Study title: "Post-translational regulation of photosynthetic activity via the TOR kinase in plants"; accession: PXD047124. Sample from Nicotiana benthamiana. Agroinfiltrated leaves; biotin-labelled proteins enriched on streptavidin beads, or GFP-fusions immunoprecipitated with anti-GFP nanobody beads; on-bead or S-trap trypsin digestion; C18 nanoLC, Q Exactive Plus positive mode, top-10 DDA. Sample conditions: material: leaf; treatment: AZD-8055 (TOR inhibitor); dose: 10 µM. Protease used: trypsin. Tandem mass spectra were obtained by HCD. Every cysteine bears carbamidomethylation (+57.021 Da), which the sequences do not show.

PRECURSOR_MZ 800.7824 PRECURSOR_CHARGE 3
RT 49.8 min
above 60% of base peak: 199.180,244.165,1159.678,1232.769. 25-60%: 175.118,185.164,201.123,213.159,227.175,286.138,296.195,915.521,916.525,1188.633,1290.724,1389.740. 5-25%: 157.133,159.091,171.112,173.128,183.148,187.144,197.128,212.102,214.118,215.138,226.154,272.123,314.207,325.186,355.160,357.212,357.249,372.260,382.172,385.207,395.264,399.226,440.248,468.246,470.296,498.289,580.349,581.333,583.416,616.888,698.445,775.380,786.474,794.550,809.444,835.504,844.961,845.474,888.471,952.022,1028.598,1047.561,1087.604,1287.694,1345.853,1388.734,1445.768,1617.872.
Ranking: {"LLGDVTIANGGVMPNIHN[+0.9840]LLLPK": 0.99}
Molecular formula: C108H182N28O31S
Calculated monoisotopic mass: 2399.3247 Da
Error: +0.3 ppm
Share of listed intensity explained: 48%
Bonds covered: 12 of 22
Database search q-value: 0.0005
Stretches of unproven order: G3-D4, T6-I7, N9-V12, P14-I16, P22-K23
Peak annotations:
244.17  y2 +PK
357.25  y3 +L
583.42  y5 +LL
698.45  y6 +N[+0.9840]
835.50  y7 +H
1159.68  y10 +PNI
580.35  y10^2+
1290.72  y11 +M
1617.87  y15
809.44  y15^2+
844.96  y16^2+ +A
952.02  y18^2+ +TI
227.18  b2 +LL
399.23  b4 +GD
498.29  b5 +V
226.15  y2-H2O
581.33  b6-H2O
199.18  a2
470.30  a5
214.12  internal GGV
272.12  internal GDV
286.14  internal LGD
296.20  internal VTI-H2O
314.21  internal VTI
325.19  internal PNI
385.21  internal LGDV